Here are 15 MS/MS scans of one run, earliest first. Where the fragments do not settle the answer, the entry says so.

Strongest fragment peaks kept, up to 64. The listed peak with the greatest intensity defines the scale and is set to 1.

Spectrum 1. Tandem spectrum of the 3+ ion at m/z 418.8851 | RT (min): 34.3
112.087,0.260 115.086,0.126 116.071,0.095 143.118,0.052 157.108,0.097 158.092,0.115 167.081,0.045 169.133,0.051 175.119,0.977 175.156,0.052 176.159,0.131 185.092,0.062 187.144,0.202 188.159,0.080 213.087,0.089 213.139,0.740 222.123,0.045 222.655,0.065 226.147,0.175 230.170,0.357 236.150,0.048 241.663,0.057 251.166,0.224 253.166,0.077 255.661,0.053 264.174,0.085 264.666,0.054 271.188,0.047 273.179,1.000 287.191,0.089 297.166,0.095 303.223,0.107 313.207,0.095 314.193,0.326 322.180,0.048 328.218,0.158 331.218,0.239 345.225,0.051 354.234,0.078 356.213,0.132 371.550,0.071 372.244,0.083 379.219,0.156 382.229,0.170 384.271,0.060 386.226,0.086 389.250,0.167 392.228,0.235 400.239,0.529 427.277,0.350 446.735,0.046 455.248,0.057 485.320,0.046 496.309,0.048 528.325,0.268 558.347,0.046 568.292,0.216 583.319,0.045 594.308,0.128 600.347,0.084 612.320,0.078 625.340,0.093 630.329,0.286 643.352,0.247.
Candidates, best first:
#1 [TMT6plex]-TS[Phospho]PDTLRR (0.60)
#2 [TMT6plex]-T[Phospho]SPDTLRR (0.40)
The fragments leave the site open.
Peaks accounted for (first sequence):
112.087 → immonium R-NH3
157.108 → y1-H2O
158.092 → y1-NH3
175.119 → y1
185.092 → int PD-CO
213.087 → int PD
222.655 → y3++
230.170 → cleaved tag
264.174 → y4-H2O++
264.666 → y4-NH3++
273.179 → y4++
303.223 → a1
313.207 → y2-H2O
314.193 → y2-NH3
322.180 → y5-NH3++
331.218 → b1
379.219 → y6++
386.226 → prec-H3PO4+++
400.239 → b2-H3PO4
427.277 → y3-NH3
528.325 → y4-NH3
583.319 → int PDTLR
612.320 → b4-H3PO4
643.352 → y5-NH3

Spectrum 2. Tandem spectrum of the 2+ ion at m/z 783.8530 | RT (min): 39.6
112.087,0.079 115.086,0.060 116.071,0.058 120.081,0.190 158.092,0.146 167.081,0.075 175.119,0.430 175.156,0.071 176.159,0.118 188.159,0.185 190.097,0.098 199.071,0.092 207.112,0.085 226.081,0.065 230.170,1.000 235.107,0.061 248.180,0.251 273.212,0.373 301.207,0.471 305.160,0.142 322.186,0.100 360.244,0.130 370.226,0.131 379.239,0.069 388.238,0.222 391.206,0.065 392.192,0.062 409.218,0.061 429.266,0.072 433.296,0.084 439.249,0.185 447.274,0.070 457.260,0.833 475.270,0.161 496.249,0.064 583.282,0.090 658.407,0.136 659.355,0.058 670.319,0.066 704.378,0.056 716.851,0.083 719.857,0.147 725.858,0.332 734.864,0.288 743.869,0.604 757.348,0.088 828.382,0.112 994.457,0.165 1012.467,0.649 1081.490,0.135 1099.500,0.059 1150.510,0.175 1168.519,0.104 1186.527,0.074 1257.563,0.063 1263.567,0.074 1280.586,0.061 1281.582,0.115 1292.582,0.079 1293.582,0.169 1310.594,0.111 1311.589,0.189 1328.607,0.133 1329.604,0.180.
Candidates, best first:
#1 [TMT6plex]-ASS[Phospho]PSASSSSSFR (0.75)
#2 [TMT6plex]-ASSPS[Phospho]ASSSSSFR (0.20)
The fragments leave the site open.
Peaks accounted for (first sequence):
112.087 → immonium R-NH3
120.081 → immonium F
158.092 → y1-NH3
175.119 → y1
207.112 → int SF-CO
230.170 → cleaved tag
235.107 → int SF
273.212 → a1
301.207 → b1
305.160 → y2-NH3
322.186 → y2
360.244 → a2
370.226 → b2-H2O
388.238 → b2
391.206 → y3-H2O
392.192 → y3-NH3
409.218 → y3
457.260 → b3-H3PO4
496.249 → y4
583.282 → y5
670.319 → y6
734.864 → prec-H3PO4++
757.348 → y7
828.382 → y8
994.457 → y10-H2O
1012.467 → y10
1081.490 → y11-H3PO4
1168.519 → y12-H3PO4

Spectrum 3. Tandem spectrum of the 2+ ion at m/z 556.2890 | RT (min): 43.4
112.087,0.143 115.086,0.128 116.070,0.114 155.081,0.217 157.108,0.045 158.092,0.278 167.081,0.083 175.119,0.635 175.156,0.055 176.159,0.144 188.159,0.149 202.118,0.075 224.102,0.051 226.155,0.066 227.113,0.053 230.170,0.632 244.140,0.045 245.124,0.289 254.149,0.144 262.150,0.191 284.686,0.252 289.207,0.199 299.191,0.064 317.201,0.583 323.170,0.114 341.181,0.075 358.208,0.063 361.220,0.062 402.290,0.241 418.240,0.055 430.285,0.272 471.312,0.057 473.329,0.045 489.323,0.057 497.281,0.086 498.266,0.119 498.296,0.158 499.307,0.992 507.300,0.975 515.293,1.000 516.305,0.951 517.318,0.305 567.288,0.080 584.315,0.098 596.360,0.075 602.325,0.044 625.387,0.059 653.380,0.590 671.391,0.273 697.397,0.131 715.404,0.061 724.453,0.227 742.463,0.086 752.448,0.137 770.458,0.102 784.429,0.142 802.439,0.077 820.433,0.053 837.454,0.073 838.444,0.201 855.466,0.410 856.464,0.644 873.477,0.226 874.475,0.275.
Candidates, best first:
#1 [TMT6plex]-SLS[Phospho]PGVSR (0.99)
Peaks accounted for:
112.087 → immonium R-NH3
155.081 → int PG
157.108 → y1-H2O
158.092 → y1-NH3
175.119 → y1
230.170 → cleaved tag
244.140 → y2-H2O
245.124 → y2-NH3
254.149 → int PGV
262.150 → y2
289.207 → a1
317.201 → b1
341.181 → int PGVS
361.220 → y3
402.290 → a2
418.240 → y4
430.285 → b2
497.281 → y5-H2O
498.266 → y5-NH3
499.307 → b3-H3PO4
507.300 → prec-H3PO4++
515.293 → y5
584.315 → y6-H3PO4
596.360 → b4-H3PO4
653.380 → b5-H3PO4
697.397 → y7-H3PO4
752.448 → b6-H3PO4

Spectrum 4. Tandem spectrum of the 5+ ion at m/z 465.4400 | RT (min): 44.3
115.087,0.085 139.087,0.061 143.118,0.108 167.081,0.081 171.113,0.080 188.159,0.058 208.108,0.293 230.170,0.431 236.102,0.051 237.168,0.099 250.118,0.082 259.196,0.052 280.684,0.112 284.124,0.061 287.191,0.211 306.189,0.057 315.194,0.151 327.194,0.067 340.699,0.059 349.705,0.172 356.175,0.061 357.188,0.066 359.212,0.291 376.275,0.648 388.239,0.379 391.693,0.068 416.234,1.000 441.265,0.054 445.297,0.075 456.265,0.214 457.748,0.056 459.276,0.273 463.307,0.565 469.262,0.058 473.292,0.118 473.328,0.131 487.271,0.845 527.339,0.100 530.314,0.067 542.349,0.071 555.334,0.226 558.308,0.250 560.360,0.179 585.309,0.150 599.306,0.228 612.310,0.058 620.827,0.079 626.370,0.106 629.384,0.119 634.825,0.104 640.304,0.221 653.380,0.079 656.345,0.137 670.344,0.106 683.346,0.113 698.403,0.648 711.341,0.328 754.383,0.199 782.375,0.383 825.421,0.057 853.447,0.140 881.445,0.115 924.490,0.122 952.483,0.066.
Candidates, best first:
#1 [TMT6plex]-GEAAAERPGEAAVASS[Phospho]PSK[TMT6plex] (0.95)
Peaks accounted for:
143.118 → int AV-CO
171.113 → int AV
230.170 → cleaved tag
259.196 → a1
280.684 → y3++
284.124 → int PGE
287.191 → b1
315.194 → y4-H3PO4++
357.188 → int AER
376.275 → y1
388.239 → a2
416.234 → b2
445.297 → y2-H2O
457.748 → b7++
459.276 → a3
463.307 → y2
469.262 → b3-H2O
487.271 → b3
530.314 → a4
542.349 → y3-H2O
558.308 → b4
560.360 → y3
599.306 → b10++
629.384 → y4-H3PO4
634.825 → b11++
670.344 → b12++

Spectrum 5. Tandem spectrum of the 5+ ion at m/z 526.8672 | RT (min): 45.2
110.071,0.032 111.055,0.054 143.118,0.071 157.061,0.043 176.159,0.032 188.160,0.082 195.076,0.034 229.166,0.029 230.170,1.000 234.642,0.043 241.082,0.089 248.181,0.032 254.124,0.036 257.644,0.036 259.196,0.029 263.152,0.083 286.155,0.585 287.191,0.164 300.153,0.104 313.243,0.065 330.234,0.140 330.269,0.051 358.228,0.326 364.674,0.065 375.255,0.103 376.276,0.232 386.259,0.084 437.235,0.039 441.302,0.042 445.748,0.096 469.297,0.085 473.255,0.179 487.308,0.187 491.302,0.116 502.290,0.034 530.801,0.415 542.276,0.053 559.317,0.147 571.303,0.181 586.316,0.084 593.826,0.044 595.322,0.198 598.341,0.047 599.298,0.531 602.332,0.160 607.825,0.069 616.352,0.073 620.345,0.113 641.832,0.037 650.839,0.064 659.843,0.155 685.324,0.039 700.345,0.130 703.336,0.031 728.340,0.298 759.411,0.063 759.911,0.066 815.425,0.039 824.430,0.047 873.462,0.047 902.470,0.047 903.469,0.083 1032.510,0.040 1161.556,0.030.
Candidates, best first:
#1 [TMT6plex]-GADS[Phospho]GEEK[TMT6plex]EEGINREDK[TMT6plex] (0.90)
Peaks accounted for:
230.170 → cleaved tag
259.196 → a1
287.191 → b1
300.153 → int EGI
330.234 → a2
358.228 → b2
376.276 → y1
437.235 → y5-NH3++
445.748 → y5++
469.297 → int EK[TMT6plex]-H2O
473.255 → b3
487.308 → int EK[TMT6plex]
491.302 → y2
502.290 → y6++
530.801 → y7++
542.276 → b4-H3PO4
559.317 → y10+++
586.316 → y8-H2O++
595.322 → y8++
598.341 → int EEK[TMT6plex]-H2O
599.298 → b5-H3PO4
602.332 → y11+++
607.825 → b8-H3PO4++
616.352 → int EEK[TMT6plex]
620.345 → y3
650.839 → y9-H2O++
659.843 → y9++
728.340 → b6-H3PO4
873.462 → y5-NH3

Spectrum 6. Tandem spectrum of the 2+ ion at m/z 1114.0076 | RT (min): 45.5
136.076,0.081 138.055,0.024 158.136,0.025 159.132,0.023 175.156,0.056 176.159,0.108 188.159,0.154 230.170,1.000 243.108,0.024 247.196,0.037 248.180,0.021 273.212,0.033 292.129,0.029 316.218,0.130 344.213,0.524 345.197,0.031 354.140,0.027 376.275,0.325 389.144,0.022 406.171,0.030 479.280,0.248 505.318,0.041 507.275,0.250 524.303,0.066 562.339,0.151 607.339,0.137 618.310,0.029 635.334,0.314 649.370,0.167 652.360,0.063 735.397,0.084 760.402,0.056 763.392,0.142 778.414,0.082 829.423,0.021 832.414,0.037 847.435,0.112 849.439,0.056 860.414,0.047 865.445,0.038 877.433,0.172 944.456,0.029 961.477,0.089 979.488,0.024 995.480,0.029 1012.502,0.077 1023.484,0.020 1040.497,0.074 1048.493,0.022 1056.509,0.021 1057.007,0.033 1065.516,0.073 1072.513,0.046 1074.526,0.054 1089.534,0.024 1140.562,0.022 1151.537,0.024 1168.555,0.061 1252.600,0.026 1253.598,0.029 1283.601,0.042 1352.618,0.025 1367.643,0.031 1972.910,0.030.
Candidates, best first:
#1 [TMT6plex]-NYQQNYQNS[Phospho]ESGEK[TMT6plex] (0.99)
Peaks accounted for:
136.076 → immonium Y
230.170 → cleaved tag
243.108 → int QN
292.129 → int YQ
316.218 → a1
344.213 → b1
376.275 → y1
406.171 → int QNY
479.280 → a2
505.318 → y2
507.275 → b2
562.339 → y3
607.339 → a3
618.310 → b3-NH3
635.334 → b3
649.370 → y4
735.397 → a4
760.402 → y5-H2O
763.392 → b4
778.414 → y5
847.435 → y6-H3PO4
849.439 → a5
860.414 → b5-NH3
877.433 → b5
961.477 → y7-H3PO4
1012.502 → a6
1040.497 → b6
1089.534 → y8-H3PO4
1140.562 → a7
1151.537 → b7-NH3
1168.555 → b7
1252.600 → y9-H3PO4
1253.598 → y9-H3PO4 iso1

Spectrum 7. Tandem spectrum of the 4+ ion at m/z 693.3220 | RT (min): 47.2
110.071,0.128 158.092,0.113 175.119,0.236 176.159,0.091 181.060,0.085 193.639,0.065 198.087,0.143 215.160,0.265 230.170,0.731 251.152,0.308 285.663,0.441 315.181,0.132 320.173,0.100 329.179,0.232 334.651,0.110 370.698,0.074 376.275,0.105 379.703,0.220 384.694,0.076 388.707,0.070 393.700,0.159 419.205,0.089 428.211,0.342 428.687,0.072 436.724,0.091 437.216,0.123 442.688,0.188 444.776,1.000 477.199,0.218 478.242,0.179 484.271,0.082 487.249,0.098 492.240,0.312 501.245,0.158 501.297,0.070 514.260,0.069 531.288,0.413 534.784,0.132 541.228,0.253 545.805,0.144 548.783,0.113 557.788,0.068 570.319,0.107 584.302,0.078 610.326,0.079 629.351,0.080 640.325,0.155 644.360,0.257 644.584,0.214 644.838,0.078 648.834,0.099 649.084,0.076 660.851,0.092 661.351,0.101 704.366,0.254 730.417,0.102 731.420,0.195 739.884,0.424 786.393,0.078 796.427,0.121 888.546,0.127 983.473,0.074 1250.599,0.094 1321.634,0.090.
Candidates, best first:
#1 [TMT6plex]-RDS[Phospho]SES[Phospho]QLASTESDK[TMT6plex]PTTGR (0.95)
Peaks accounted for:
158.092 → y1-NH3
175.119 → y1
193.639 → b1++
230.170 → cleaved tag
251.152 → b2++
285.663 → b3-H3PO4++
329.179 → b4-H3PO4++
334.651 → b3++
393.700 → b5-H3PO4++
442.688 → b5++
444.776 → y6++
477.199 → b6-H3PO4++
484.271 → b2-NH3
501.297 → b2
514.260 → y5-NH3
531.288 → y5
541.228 → b7-H3PO4++
545.805 → y8++
570.319 → b3-H3PO4
610.326 → y9++
660.851 → y10++
661.351 → y10++ iso1
704.366 → y11++
739.884 → y12++
786.393 → b5-H3PO4
796.427 → y13++
888.546 → y6

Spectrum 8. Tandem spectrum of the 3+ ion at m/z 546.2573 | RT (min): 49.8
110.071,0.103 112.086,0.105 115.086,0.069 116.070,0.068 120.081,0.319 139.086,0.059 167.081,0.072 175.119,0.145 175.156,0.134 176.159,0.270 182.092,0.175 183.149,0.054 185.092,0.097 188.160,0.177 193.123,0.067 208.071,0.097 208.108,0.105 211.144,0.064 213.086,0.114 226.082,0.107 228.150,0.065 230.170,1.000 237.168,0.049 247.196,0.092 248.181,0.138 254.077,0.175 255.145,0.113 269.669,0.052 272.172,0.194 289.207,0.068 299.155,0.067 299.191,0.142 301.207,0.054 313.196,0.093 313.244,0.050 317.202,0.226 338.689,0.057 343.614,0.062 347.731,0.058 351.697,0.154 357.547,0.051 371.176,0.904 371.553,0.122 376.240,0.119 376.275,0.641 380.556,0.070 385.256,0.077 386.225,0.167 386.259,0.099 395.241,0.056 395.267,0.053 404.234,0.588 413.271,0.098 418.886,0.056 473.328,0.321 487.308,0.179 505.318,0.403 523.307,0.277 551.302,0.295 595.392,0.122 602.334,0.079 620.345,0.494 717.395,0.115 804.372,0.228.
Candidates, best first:
#1 [TMT6plex]-SSFSS[Phospho]DPDEK[TMT6plex] (0.60)
#2 [TMT6plex]-SSFS[Phospho]SDPDEK[TMT6plex] (0.40)
The fragments leave the site open.
Peaks accounted for (first sequence):
120.081 → immonium F
230.170 → cleaved tag
289.207 → a1
317.202 → b1
376.240 → a2
376.275 → y1
386.225 → b2-H2O
404.234 → b2
487.308 → y2-H2O
505.318 → y2
523.307 → a3
551.302 → b3
602.334 → y3-H2O
620.345 → y3
717.395 → y4

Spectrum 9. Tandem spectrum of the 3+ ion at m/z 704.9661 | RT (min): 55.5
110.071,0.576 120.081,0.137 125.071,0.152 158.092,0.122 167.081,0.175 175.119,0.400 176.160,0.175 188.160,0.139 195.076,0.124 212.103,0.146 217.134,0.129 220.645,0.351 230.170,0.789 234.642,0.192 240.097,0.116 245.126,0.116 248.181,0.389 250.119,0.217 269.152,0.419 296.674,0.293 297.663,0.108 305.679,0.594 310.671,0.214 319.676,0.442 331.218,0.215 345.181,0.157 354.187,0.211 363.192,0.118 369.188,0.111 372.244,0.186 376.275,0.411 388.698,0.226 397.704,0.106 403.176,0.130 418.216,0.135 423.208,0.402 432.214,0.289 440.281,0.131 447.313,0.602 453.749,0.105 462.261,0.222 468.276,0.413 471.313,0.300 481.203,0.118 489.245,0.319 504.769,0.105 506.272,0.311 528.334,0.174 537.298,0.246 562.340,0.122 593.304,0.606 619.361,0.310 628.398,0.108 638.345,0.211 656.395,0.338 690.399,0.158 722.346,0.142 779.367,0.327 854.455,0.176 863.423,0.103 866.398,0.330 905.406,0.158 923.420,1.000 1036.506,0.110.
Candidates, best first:
#1 [TMT6plex]-THS[Phospho]TSSS[Phospho]LGSGESPFSR (0.40)
#2 [TMT6plex]-THS[Phospho]TSS[Phospho]SLGSGESPFSR (0.30)
#3 [TMT6plex]-THS[Phospho]TS[Phospho]SSLGSGESPFSR (0.25)
The fragments leave the site open.
Peaks accounted for (first sequence):
110.071 → immonium H
120.081 → immonium F
158.092 → y1-NH3
175.119 → y1
230.170 → cleaved tag
234.642 → b2++
245.126 → y2-NH3
269.152 → b3-H3PO4++
319.676 → b4-H3PO4++
331.218 → b1
363.192 → b5-H3PO4++
403.176 → b5-H2O++
440.281 → a2
468.276 → b2
489.245 → y4-NH3
506.272 → y4
537.298 → b3-H3PO4
593.304 → y5
638.345 → b4-H3PO4
722.346 → y6
779.367 → y7
866.398 → y8
905.406 → y9-H2O
923.420 → y9
1036.506 → y10

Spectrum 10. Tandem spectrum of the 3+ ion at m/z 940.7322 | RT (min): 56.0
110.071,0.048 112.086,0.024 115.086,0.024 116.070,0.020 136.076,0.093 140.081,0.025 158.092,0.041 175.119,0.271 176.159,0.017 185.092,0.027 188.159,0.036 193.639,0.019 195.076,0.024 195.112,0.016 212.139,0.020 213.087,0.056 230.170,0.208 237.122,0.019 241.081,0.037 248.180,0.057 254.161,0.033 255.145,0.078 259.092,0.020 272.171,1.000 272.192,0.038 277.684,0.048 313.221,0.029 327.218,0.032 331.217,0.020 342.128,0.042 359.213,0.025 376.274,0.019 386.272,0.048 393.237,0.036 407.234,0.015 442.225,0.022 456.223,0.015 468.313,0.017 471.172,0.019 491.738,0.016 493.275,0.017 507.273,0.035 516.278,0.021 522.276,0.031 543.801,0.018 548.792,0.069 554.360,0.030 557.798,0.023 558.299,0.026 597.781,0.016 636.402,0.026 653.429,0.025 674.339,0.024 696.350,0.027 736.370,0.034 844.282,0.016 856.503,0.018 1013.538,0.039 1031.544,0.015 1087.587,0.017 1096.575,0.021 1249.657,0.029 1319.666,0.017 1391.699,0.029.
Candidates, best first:
#1 [TMT6plex]-RVS[Phospho]VC[Carbamidomethyl]AETYNPDEEEEDTDPR (0.99)
Peaks accounted for:
112.086 → immonium R-NH3
136.076 → immonium Y
158.092 → y1-NH3
175.119 → y1
185.092 → int PD-CO
193.639 → b1++
213.087 → int PD
230.170 → cleaved tag
241.081 → int EE-H2O
254.161 → y2-H2O
255.145 → y2-NH3
259.092 → int EE
272.171 → y2
277.684 → b3-H3PO4++
327.218 → b4-H3PO4++
342.128 → int PDE
386.272 → b1
407.234 → b5-H3PO4++
456.223 → b5++
468.313 → b2-NH3
471.172 → int PDEE
491.738 → b6++
507.273 → b7-H3PO4++
554.360 → b3-H3PO4
557.798 → b8-H3PO4++
558.299 → b8-H3PO4++ iso1
597.781 → b8-H2O++
653.429 → b4-H3PO4
696.350 → b10-H3PO4++
1013.538 → b7-H3PO4
1391.699 → b10-H3PO4

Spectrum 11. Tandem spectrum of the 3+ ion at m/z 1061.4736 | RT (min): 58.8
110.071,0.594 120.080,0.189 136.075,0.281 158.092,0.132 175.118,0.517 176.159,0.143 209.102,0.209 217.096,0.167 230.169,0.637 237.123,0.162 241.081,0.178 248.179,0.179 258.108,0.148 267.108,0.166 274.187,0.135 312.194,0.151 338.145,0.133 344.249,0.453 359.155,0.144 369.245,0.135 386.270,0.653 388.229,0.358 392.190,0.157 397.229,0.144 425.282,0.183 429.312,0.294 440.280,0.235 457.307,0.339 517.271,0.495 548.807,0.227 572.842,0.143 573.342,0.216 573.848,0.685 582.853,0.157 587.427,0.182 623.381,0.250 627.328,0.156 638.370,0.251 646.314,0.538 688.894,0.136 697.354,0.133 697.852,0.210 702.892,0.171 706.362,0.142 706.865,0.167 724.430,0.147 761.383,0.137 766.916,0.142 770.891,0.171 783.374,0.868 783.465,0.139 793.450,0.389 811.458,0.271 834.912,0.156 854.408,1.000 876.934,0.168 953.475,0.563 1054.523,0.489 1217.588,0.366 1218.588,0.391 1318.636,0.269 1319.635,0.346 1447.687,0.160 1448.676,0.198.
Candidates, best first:
#1 [TMT6plex]-RAPS[Phospho]TSPS[Phospho]FEGTQETYTVAHEENVR (0.40)
#2 [TMT6plex]-RAPS[Phospho]TSPSFEGT[Phospho]QETYTVAHEENVR (0.30)
#3 [TMT6plex]-RAPS[Phospho]TS[Phospho]PSFEGTQETYTVAHEENVR (0.05)
#4 [TMT6plex]-RAPSTS[Phospho]PS[Phospho]FEGTQETYTVAHEENVR (0.05)
The fragments leave the site open.
Peaks accounted for (first sequence):
110.071 → immonium H
120.080 → immonium F
136.075 → immonium Y
158.092 → y1-NH3
175.118 → y1
209.102 → int AH
230.169 → cleaved tag
258.108 → int QE
267.108 → int HE
274.187 → y2
312.194 → b4-H3PO4++
338.145 → int AHE
359.155 → int TQE
386.270 → b1
388.229 → y3
392.190 → y6++
429.312 → a2
440.280 → b2-NH3
457.307 → b2
517.271 → y4
623.381 → b4-H3PO4
646.314 → y5
724.430 → b5-H3PO4
783.374 → y6
811.458 → b6-H3PO4
854.408 → y7
953.475 → y8
1054.523 → y9
1217.588 → y10
1218.588 → y10 iso1
1318.636 → y11
1319.635 → y11 iso1
1447.687 → y12

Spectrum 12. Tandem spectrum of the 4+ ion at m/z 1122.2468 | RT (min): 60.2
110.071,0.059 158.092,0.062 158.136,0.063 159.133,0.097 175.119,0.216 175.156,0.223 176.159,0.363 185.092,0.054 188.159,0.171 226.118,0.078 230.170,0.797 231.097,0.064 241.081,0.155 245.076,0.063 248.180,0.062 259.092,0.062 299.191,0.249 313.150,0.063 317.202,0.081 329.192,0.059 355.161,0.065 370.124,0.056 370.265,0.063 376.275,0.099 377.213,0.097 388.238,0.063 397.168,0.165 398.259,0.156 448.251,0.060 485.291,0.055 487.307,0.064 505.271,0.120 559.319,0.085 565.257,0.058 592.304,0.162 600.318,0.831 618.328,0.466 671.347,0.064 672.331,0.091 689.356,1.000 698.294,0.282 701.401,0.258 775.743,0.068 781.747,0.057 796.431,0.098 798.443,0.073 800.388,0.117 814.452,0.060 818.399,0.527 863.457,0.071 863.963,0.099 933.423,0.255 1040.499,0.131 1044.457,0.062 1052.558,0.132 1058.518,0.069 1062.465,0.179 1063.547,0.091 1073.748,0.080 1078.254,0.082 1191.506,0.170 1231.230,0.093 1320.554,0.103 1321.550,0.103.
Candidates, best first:
#1 [TMT6plex]-S[Phospho]VSDPVEDK[TMT6plex]K[TMT6plex]EQES[Phospho]DEEEEEEEEDEPSGATTR (0.80)
#2 [TMT6plex]-SVS[Phospho]DPVEDK[TMT6plex]K[TMT6plex]EQES[Phospho]DEEEEEEEEDEPSGATTR (0.05)
The fragments leave the site open.
Peaks accounted for (first sequence):
158.092 → y1-NH3
175.119 → y1
185.092 → int PS
230.170 → cleaved tag
231.097 → int EE-CO
241.081 → int EE-H2O
245.076 → int ED
259.092 → int EE
313.150 → int PSGA
377.213 → y3
397.168 → b1
398.259 → b2-H3PO4
448.251 → y4
485.291 → b3-H3PO4
487.307 → int K[TMT6plex]E
505.271 → y5
565.257 → b3-H2O
592.304 → y6
600.318 → b4-H3PO4
671.347 → y7-H2O
672.331 → y7-NH3
689.356 → y7
698.294 → b4
701.401 → int VEDK[TMT6plex]
796.431 → b6-H3PO4
800.388 → y8-H2O
818.399 → y8
933.423 → y9
1040.499 → b8-H3PO4
1044.457 → y10-H2O
1062.465 → y10
1191.506 → y11
1320.554 → y12
1321.550 → y12 iso1

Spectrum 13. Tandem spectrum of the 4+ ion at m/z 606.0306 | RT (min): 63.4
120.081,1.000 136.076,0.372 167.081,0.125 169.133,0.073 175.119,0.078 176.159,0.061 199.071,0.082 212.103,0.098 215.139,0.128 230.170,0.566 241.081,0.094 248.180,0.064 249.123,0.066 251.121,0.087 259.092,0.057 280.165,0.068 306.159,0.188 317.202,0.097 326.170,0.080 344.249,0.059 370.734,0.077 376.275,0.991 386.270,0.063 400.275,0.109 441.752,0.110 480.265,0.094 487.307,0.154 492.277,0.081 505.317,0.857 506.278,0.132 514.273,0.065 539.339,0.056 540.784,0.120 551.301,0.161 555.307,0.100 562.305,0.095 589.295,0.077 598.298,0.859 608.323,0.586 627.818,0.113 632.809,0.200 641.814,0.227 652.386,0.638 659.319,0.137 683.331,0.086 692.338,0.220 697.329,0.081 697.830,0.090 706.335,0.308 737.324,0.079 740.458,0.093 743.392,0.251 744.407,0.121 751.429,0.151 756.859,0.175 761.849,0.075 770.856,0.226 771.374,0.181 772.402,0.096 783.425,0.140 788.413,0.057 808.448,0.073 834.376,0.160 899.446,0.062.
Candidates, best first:
#1 [TMT6plex]-REGPVGGES[Phospho]DSEEMFEK[TMT6plex] (0.98)
Peaks accounted for:
120.081 → immonium F
230.170 → cleaved tag
241.081 → int EE-H2O
259.092 → int EE
376.275 → y1
386.270 → b1
441.752 → b7++
487.307 → y2-H2O
505.317 → y2
506.278 → b8++
540.784 → b9-H3PO4++
555.307 → b3-NH3
598.298 → b10-H3PO4++
641.814 → b11-H3PO4++
652.386 → y3
706.335 → b12-H3PO4++
751.429 → b5-NH3
770.856 → b13-H3PO4++
783.425 → y4
808.448 → b6-NH3

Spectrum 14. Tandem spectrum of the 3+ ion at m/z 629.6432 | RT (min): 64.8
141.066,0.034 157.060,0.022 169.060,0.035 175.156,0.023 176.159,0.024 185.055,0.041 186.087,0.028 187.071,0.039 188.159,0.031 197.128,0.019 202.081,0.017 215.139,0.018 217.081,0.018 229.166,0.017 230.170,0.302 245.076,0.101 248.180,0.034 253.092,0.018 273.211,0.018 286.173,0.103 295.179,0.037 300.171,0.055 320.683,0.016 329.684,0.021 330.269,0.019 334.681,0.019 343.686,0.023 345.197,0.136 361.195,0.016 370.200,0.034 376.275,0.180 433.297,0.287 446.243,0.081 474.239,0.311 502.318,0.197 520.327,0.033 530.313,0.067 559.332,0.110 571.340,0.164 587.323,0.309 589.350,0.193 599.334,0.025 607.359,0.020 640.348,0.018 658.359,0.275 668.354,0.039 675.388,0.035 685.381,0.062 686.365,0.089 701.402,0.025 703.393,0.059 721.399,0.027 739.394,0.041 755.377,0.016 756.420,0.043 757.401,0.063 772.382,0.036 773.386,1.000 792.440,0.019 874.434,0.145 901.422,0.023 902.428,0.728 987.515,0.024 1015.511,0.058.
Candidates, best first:
#1 [TMT6plex]-DELADEIANS[Phospho]SGK[TMT6plex] (0.55)
#2 [TMT6plex]-DELADEIANSS[Phospho]GK[TMT6plex] (0.45)
The fragments leave the site open.
Peaks accounted for (first sequence):
186.087 → int AN
187.071 → int AD
217.081 → int DE-CO
230.170 → cleaved tag
245.076 → int DE
295.179 → y4-H3PO4++
345.197 → b1
376.275 → y1
433.297 → y2
446.243 → a2
474.239 → b2
502.318 → y3-H2O
520.327 → y3
559.332 → a3
587.323 → b3
589.350 → y4-H3PO4
640.348 → b4-H2O
658.359 → b4
703.393 → y5-H3PO4
755.377 → b5-H2O
773.386 → b5
874.434 → a6
902.428 → b6
987.515 → a7
1015.511 → b7

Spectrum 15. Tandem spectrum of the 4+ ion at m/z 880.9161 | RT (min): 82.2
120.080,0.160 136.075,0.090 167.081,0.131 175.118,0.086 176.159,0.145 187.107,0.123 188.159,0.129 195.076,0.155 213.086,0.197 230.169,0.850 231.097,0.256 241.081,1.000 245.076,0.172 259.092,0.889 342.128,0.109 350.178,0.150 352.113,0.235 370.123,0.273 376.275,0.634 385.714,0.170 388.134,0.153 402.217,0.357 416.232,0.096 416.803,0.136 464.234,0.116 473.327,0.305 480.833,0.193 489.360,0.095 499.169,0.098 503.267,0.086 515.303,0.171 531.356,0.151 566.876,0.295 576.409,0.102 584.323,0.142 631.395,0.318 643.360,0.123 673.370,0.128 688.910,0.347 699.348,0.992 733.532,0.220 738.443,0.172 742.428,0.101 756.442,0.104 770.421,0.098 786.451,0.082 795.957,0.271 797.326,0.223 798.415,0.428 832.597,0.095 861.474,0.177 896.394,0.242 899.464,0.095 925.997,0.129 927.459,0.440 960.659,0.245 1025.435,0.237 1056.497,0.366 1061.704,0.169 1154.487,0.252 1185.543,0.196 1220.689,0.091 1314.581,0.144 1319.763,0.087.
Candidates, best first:
#1 [TMT6plex]-GDLS[Phospho]DVEEEEEEEMDVDEATGAVK[TMT6plex]K[TMT6plex] (0.99)
Peaks accounted for:
230.169 → cleaved tag
231.097 → int EE-CO
241.081 → int EE-H2O
245.076 → int DE
259.092 → int EE
370.123 → int EEE-H2O
376.275 → y1
388.134 → int EEE
402.217 → b2
416.803 → y3++
480.833 → y5++
515.303 → b3
531.356 → y6++
566.876 → y7++
584.323 → b4-H3PO4
631.395 → y8++
688.910 → y9++
699.348 → b5-H3PO4
733.532 → y2
738.443 → y10++
795.957 → y11++
797.326 → b5
798.415 → b6-H3PO4
832.597 → y3
861.474 → y12++
896.394 → b6
925.997 → y13++
927.459 → b7-H3PO4
960.659 → y5
1025.435 → b7
1056.497 → b8-H3PO4
1061.704 → y6
1154.487 → b8
1185.543 → b9-H3PO4
1314.581 → b10-H3PO4

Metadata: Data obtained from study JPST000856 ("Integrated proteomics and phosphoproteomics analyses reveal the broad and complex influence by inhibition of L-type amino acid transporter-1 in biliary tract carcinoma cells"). Taxonomy: Homo sapiens. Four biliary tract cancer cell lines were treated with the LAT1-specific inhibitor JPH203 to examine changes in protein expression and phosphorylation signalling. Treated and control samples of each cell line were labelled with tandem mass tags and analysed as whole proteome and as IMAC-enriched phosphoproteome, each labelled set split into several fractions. The sample: strain: KKU-213; material: biliary tract cancer cells; extract: IMAC phosphopeptide enrichment. The peptides result from digestion with trypsin. Measured on Q Exactive.